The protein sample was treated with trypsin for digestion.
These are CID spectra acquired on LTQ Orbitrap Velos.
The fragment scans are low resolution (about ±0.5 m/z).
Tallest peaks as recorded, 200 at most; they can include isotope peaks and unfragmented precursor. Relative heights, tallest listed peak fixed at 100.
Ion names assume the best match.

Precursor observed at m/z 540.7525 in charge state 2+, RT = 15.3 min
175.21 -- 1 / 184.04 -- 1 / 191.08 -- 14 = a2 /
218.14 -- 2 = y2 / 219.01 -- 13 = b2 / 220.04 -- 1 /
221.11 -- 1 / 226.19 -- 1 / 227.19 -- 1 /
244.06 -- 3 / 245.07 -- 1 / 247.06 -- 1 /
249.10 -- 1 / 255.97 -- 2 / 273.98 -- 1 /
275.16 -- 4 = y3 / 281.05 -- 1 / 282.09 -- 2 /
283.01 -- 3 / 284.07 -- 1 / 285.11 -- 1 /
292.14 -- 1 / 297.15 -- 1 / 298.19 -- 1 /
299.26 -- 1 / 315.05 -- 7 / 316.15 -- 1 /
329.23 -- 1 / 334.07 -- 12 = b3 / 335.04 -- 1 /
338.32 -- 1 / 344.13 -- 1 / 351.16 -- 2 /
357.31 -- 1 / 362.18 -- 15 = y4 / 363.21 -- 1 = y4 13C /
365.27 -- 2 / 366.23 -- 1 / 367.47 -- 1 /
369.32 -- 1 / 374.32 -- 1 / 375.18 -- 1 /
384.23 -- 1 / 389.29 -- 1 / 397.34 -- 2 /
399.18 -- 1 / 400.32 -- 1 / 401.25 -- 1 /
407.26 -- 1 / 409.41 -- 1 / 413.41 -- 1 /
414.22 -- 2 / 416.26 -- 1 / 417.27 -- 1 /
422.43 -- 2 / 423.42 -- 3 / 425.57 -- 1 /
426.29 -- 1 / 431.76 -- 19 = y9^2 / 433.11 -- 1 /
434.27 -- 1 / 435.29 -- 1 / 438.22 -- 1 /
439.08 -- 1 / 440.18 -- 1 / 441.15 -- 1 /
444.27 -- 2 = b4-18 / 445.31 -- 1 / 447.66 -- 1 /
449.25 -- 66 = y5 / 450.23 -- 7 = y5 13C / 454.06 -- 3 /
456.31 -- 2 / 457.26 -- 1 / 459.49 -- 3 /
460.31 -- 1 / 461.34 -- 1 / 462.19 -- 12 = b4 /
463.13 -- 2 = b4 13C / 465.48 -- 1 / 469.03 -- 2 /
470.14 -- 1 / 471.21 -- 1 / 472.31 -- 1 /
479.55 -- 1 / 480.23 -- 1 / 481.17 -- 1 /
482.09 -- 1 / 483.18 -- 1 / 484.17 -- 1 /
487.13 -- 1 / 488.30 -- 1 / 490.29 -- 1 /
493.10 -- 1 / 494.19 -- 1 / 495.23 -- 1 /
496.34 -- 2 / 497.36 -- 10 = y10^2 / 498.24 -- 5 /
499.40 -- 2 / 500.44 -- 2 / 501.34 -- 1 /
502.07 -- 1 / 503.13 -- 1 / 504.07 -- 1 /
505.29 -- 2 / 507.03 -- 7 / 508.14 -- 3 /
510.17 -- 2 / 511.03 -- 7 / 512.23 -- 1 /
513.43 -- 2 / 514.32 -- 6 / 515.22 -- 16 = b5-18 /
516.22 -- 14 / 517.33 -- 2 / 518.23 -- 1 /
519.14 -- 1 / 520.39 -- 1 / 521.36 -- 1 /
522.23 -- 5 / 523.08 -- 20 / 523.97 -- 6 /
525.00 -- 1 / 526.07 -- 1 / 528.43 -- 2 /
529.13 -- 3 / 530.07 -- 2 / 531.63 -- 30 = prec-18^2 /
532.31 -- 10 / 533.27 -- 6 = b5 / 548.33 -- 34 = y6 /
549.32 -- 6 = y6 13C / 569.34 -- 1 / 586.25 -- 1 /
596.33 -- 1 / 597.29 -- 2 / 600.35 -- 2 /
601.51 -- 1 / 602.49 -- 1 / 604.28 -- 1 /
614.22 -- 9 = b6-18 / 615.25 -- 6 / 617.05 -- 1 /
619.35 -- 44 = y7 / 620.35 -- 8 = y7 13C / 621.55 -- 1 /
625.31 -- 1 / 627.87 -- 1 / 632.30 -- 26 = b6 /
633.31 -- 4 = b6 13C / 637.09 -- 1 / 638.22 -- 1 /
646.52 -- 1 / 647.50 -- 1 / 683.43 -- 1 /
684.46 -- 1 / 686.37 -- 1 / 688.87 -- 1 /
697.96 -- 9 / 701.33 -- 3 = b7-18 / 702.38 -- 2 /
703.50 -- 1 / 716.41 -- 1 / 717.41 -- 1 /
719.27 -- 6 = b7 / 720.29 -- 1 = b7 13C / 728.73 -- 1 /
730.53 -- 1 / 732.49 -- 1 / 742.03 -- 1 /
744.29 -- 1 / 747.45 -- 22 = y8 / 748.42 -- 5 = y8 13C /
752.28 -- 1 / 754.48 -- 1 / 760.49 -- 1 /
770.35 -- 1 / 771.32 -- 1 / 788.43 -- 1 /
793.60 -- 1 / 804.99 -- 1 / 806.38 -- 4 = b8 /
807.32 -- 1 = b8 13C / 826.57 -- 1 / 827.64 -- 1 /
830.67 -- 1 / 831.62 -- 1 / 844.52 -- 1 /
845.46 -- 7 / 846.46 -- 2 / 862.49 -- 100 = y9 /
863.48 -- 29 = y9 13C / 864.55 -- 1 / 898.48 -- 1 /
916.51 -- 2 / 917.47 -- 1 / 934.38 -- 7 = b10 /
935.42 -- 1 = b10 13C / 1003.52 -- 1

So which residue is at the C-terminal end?
Lysine, i.e. K.

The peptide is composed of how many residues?
Residue count: 11.

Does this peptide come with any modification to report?
No, there is none to report.

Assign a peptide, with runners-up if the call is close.
SMDQAVSSGAK
Confidence: 99%